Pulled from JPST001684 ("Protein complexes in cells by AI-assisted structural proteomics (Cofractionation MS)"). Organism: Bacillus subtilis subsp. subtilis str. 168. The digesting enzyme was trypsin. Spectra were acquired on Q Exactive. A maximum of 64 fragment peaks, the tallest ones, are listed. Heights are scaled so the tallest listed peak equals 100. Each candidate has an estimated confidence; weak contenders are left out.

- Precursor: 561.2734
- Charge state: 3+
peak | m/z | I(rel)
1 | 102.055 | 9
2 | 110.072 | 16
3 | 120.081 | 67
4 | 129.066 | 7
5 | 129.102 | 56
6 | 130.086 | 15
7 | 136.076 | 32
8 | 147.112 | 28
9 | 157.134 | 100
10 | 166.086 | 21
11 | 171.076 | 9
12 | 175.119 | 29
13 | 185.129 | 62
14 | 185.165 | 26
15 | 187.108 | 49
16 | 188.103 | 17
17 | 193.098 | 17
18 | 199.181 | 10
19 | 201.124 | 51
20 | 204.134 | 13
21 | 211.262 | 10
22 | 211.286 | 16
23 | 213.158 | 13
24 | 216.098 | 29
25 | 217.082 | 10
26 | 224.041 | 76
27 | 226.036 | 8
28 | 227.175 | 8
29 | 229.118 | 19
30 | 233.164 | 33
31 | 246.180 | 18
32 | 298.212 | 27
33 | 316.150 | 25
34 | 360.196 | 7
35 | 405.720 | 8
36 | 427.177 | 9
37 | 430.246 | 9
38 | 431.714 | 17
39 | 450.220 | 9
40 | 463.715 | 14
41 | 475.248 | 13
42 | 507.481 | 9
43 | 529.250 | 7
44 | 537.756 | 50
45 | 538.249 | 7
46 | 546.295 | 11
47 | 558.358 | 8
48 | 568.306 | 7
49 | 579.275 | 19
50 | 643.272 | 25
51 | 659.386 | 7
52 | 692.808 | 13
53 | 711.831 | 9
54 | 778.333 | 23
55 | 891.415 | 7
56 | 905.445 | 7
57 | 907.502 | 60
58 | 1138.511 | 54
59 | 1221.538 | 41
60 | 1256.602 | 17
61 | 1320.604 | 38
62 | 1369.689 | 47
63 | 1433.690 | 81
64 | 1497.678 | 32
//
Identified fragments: [(175.119, "y1"), (463.715, "y7++"), (1138.511, "y9"), (643.272, "y10++"), (692.808, "y11++"), (1497.678, "y12"), (185.129, "b2"), (298.212, "b3"), (431.714, "y7-CH4SO++"), (1221.538, "y10-CH4SO"), (1320.604, "y11-CH4SO"), (1433.690, "y12-CH4SO"), (157.134, "a2"), (360.196, "LVM[+15.9949] internal"), (102.055, "imm. E")]
Peptide: AILVM[+15.9949]PDTM[+15.9949]SMERR
Match confidence: tentative, 50%
Other contenders: AILVM[+15.9949]PDTMSM[+15.9949]ERR (tentative, 40%)
The peaks do not settle the modification site.
Source protein: Cysteine synthase (cysK, P37887)
Position in protein: 91-104
Organism: Bacillus subtilis
Precursor neutral mass: 1680.798 Da